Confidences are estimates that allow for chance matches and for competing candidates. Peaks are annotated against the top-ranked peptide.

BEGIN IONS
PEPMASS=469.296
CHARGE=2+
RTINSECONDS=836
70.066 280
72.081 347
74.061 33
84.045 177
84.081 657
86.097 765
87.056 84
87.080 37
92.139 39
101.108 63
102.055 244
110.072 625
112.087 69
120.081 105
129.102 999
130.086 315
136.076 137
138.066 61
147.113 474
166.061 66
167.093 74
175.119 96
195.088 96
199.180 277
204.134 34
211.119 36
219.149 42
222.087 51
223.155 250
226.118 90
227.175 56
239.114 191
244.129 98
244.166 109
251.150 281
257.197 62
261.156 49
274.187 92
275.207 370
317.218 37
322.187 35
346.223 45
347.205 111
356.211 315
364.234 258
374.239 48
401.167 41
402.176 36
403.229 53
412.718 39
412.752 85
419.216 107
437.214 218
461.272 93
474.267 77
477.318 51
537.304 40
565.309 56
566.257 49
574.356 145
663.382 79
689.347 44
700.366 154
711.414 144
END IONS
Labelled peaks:
m/z 84.081: K-NH3 immonium
m/z 86.097: L/I immonium
m/z 101.108: K immonium
m/z 110.072: H immonium
m/z 129.102: y1-H2O
m/z 130.086: y1-NH3
m/z 147.113: y1
m/z 199.180: a2
m/z 223.155: internal-LH-CO
m/z 227.175: b2
m/z 244.129: internal-DK
m/z 251.150: internal-LH
m/z 257.197: y2-H2O
m/z 275.207: y2
m/z 322.187: internal-HIA
m/z 346.223: b3-H2O
m/z 347.205: y6-H2O++
m/z 356.211: y6++
m/z 364.234: b3
m/z 412.752: y7++
m/z 437.214: internal-HIAD
m/z 461.272: y4
m/z 477.318: b4
m/z 574.356: y5
m/z 663.382: b6
m/z 711.414: y6
Shortlist: {"LLHIADKK": "99%"}
Formula: C43H76N12O11 | Calculated monoisotopic mass: 936.5757 Da | Share of listed intensity explained: 67% | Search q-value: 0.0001 | Species: Thermoclostridium stercorarium

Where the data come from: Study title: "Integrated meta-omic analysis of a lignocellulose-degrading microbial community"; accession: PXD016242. Experimental condition: organism: SEM1b microbial consortium (Ruminiclostridium thermocellum, Coprothermobacter proteolyticus, Methanothermobacter thermautotrophicus and others); material: cells from culture; medium: spruce cellulose medium; time: 23 h. enzyme=trypsin. Note that the data were acquired on Q Exactive with HCD fragmentation.